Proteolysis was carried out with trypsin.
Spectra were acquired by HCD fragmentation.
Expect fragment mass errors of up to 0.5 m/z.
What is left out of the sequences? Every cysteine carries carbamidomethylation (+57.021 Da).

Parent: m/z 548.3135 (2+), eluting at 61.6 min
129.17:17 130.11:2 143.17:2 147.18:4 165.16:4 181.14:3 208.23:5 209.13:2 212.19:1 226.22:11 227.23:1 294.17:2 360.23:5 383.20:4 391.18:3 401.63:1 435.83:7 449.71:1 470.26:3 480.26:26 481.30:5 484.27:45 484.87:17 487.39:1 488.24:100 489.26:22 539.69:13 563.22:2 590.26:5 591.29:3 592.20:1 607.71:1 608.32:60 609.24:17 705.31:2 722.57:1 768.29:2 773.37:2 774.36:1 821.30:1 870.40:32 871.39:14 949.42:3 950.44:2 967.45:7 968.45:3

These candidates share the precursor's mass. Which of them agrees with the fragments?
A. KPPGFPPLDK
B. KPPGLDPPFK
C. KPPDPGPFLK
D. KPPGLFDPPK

KPPGLDPPFK, labeled B. Count the b and y ions that match: 8 for A, 14 for B, 9 for C and 8 for D.

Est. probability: 99%
Assigned peaks: {"147.18": "y1", "294.17": "y2", "391.18": "y3", "488.24": "y4", "773.37": "y7", "870.40": "y8", "435.83": "y8^2", "967.45": "y9", "484.27": "y9^2", "226.22": "b2", "608.32": "b6", "705.31": "b7", "129.17": "y1-18", "470.26": "y4-18", "208.23": "b2-18", "590.26": "b6-18", "489.26": "y4+i", "609.24": "b6+i", "871.39": "y8+i", "968.45": "y9+i"}